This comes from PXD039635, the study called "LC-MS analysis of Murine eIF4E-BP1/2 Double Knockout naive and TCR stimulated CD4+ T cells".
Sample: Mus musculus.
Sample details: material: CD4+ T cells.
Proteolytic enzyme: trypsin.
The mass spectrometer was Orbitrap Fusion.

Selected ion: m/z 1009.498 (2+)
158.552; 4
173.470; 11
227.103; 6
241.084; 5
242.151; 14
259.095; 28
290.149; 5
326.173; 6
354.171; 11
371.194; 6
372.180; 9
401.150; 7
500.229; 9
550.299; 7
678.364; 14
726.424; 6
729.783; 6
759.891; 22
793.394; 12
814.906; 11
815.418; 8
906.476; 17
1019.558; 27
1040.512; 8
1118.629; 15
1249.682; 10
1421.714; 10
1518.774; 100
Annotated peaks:
290.149 y2
550.299 y4
678.364 y5
793.394 y6
906.476 y7
1019.558 y8
1118.629 y9
1249.682 y10
1421.714 y12
1518.774 y13
759.891 y13²⁺
259.095 b2
372.180 b3
814.906 y14-H2O²⁺
815.418 y14-NH3²⁺
241.084 b2-H2O
354.171 b3-H2O
242.151 internal IQ
371.194 internal EIQ
401.150 internal PGDM
What it could be:
* EEIQPGDMVIIDQFIDR: high, 99%
Modified residues: none
Molecular formula: C88H140N22O30S
Explained intensity: 86%
Precursor neutral mass: 2016.981 Da